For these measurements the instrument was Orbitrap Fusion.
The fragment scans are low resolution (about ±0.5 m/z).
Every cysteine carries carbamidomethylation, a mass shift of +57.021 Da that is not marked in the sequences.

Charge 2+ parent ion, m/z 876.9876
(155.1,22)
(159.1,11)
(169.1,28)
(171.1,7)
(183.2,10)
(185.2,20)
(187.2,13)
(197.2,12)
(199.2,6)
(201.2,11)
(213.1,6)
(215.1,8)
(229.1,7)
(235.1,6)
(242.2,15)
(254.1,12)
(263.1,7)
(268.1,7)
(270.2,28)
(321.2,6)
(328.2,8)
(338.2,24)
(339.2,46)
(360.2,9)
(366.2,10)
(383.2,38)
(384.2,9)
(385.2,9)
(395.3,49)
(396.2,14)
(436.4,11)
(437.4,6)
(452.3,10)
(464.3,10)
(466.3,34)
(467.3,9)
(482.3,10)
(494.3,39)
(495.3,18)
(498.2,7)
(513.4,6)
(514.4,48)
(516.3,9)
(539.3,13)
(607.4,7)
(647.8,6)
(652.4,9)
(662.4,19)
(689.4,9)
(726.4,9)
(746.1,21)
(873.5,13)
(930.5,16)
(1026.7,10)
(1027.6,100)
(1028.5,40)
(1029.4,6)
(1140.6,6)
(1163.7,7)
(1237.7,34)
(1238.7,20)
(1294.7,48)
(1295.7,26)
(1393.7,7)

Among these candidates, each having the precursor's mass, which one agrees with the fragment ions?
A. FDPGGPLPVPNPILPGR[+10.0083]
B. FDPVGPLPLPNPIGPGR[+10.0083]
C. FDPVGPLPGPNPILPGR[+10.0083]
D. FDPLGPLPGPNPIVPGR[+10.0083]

FDPVGPLPGPNPILPGR[+10.0083], candidate C.

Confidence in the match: 99%
Ions assigned:
y10: 1027.6
y10++: 514.4
y13: 1294.7
y3: 339.2
y10 isotope: 1028.5
y9++: 466.3
y12: 1237.7
y13 isotope: 1295.7
y15++: 746.1
y12 isotope: 1238.7
y1: 185.2
y6: 662.4
y9: 930.5
y2: 242.2
y8: 873.5
y4: 452.3
b7: 726.4
b3: 360.2
b5: 516.3
b5-H2O: 498.2
y14: 1393.7
b2: 263.1
y3-H2O: 321.2
y11: 1140.6
a2: 235.1
y13++: 647.8